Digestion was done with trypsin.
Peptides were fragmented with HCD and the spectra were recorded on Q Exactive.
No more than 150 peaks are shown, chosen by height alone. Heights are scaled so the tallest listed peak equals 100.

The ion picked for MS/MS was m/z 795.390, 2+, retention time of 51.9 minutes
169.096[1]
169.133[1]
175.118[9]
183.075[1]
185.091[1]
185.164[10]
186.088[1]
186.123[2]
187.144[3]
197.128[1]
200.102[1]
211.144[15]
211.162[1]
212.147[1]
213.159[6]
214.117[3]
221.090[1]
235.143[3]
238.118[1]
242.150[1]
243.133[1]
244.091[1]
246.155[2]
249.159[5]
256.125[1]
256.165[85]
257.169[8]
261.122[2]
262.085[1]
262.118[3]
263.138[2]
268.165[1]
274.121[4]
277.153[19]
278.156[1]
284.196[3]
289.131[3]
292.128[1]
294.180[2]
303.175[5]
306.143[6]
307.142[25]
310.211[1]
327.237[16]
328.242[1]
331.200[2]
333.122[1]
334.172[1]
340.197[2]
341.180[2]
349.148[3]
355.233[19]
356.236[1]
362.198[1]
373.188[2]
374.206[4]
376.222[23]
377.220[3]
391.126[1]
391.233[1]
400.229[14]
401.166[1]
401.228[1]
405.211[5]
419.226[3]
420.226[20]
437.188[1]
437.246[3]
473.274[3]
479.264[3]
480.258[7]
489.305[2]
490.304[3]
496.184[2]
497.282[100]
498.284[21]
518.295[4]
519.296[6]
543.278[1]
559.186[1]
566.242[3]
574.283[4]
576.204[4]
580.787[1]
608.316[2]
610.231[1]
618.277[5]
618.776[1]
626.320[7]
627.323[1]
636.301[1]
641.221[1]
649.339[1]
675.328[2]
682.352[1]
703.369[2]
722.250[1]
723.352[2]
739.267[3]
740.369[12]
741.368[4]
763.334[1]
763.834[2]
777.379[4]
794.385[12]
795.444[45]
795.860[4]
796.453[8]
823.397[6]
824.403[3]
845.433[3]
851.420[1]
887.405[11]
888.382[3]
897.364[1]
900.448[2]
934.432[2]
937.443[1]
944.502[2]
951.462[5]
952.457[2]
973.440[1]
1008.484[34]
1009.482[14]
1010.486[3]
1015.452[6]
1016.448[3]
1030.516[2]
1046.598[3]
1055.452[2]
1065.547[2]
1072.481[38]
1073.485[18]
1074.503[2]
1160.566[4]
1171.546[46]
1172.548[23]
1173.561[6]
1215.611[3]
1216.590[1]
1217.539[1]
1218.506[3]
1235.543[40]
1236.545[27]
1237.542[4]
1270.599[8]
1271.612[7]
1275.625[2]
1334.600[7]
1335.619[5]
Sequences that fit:
1) AALVYGQM(+15.99)NEPPGAR, 0.99
Modifications: oxidation on M8 | Intensity explained: 68% | Order taken from the database: A1-L3
Ion assignments:
  175.12 y1
  185.16 internal LV-CO
  186.09 internal GQ
  213.16 internal LV
  221.09 internal YG
  235.14 internal VY-CO
  244.09 internal NE
  246.16 y2
  256.17 b3
  257.17 b3 iso1
  262.09 internal M(+15.99)N
  263.14 internal VY
  284.20 internal ALV
  303.18 y3
  327.24 a4
  328.24 a4 iso1
  333.12 internal GQM(+15.99)
  349.15 internal YGQ
  355.23 b4
  356.24 b4 iso1
  376.22 internal LVY
  391.13 internal M(+15.99)NE
  400.23 y4
  401.23 y4 iso1
  480.26 y5-NH3
  490.30 a5
  496.18 internal YGQM(+15.99)
  497.28 y5
  498.28 y5 iso1
  518.30 b5
  608.32 y6-H2O
  618.28 y11 2+
  618.78 y11 2+ iso1
  626.32 y6
  627.32 y6 iso1
  703.37 b7
  740.37 y7
  741.37 y7 iso1
  823.40 y8-CH4SO
  824.40 y8-CH4SO iso1
  887.41 y8
  900.45 b9-CH4SO
  951.46 y9-CH4SO
  952.46 y9-CH4SO iso1
  1008.48 y10-CH4SO
  1009.48 y10-CH4SO iso1
  1010.49 y10-CH4SO iso2
  1015.45 y9
  1016.45 y9 iso1
  1055.45 y10-NH3
  1072.48 y10
  1073.49 y10 iso1
  1171.55 y11-CH4SO
  1172.55 y11-CH4SO iso1
  1173.56 y11-CH4SO iso2
  1217.54 y11-H2O
  1218.51 y11-NH3
  1235.54 y11
  1236.55 y11 iso1
  1237.54 y11 iso2
  1334.60 y12